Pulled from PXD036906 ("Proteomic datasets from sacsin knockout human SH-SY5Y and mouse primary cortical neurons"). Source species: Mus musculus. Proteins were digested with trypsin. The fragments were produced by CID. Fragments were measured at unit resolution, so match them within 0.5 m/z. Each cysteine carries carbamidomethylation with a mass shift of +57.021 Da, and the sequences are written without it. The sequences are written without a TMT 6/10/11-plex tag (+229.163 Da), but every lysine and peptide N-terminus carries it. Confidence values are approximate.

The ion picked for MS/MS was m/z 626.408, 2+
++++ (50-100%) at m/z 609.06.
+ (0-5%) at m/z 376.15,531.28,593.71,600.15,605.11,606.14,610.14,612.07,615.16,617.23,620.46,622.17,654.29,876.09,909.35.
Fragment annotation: y3-NH3 (605.11)
Top hit: LSTVFVK
Chance of being right: 90%
Other possibilities: none close
Molecular formula: C54[13C]8H104N10[15N]2O14 | Theoretical neutral mass: 1250.8004 Da | Explained intensity: 2% | Bond coverage: 0 of 6 | Protein: Microtubule-actin cross-linking factor 1, isoforms 6/7 (Macf1, Q69ZZ9) | Organism: Mus musculus | Observed mass: 1250.801 Da | Order not shown by the fragments: L1-K7